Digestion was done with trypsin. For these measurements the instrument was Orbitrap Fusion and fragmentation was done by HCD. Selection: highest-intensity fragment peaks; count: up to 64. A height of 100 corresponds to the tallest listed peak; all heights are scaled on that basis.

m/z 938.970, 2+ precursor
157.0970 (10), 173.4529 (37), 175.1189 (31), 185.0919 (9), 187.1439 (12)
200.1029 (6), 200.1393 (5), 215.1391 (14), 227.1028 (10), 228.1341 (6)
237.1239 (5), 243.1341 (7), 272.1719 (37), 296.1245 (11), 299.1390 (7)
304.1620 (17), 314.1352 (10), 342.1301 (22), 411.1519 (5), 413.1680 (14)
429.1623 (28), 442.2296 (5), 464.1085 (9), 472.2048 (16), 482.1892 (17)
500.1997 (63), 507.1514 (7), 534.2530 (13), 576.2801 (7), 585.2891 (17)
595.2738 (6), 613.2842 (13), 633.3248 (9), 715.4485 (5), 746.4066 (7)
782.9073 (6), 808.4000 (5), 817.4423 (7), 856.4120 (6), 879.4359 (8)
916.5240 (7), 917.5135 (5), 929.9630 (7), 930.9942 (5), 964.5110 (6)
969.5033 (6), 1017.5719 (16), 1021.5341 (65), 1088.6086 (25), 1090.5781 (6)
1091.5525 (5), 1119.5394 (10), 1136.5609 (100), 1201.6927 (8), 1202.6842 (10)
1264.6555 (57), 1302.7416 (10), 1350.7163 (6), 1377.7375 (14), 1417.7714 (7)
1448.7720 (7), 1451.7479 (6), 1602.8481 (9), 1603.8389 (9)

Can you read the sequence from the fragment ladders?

From precursor m/z 938.970 and charge 2+, the neutral mass comes to 1875.925 Da.

y ladder (C-terminus first), start = water + proton (19.018):
y1 175.1189: +156.1011 = R
y2 304.1620: +129.0431 = E
y4 534.2530: +230.0910 = a gap that fits E + T, or M + V (order open)
y5 633.3248: +99.0718 = V
y6 746.4066: +113.0818 = L/I
y7 817.4423: +71.0357 = A
y8 964.5110: +147.0687 = F
y9 1021.5341: +57.0231 = G
y10 1136.5609: +115.0268 = a mass that would fit D
y11 1264.6555: +128.0946 = K
y12 1377.7375: +113.0820 = L/I
y13 1448.7720: +71.0345 = A
Last y ion to whole peptide (MH+): 428.16 = a gap, left open

b series read N-terminus first; origin at a proton (1.007):
b2 185.0919: +184.0846 = a gap that fits P + S (order open)
b3 314.1352: +129.0433 = E
b4 429.1623: +115.0271 = D
b5 500.1997: +71.0374 = A
b6 613.2842: +113.0845 = L/I
b8 856.4120: +243.1278 = a gap that fits D + K, or R + S (order open)

Result: [gap 184.0846]EDALK[gap 115.0268]GFALV[gap 230.0910]ER, incomplete where a mass is shown. L is written for L/I.

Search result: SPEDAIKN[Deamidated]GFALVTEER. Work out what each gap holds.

184.0846 Da is SP, whose residues add up to 184.085.
115.0268 Da is N[Deamidated], whose residues add up to 115.027.
230.0910 Da is TE, whose residues add up to 230.090.
Peptide mass: 1875.921 Da (calculated).

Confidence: firm
Fragment assignments: 157.0970 a2, 175.1189 y1, 185.0919 b2, 227.1028 internal PE, 296.1245 b3-H2O, 304.1620 y2, 314.1352 b3, 342.1301 internal PED, 411.1519 b4-H2O, 413.1680 internal PEDA, 429.1623 b4, 472.2048 a5, 482.1892 b5-H2O, 500.1997 b5, 534.2530 y4, 585.2891 a6, 595.2738 b6-H2O, 613.2842 b6, 633.3248 y5, 746.4066 y6, 817.4423 y7, 856.4120 b8, 929.9630 parent-H2O++, 964.5110 y8, 1021.5341 y9, 1119.5394 y10-NH3, 1136.5609 y10, 1264.6555 y11, 1377.7375 y12, 1448.7720 y13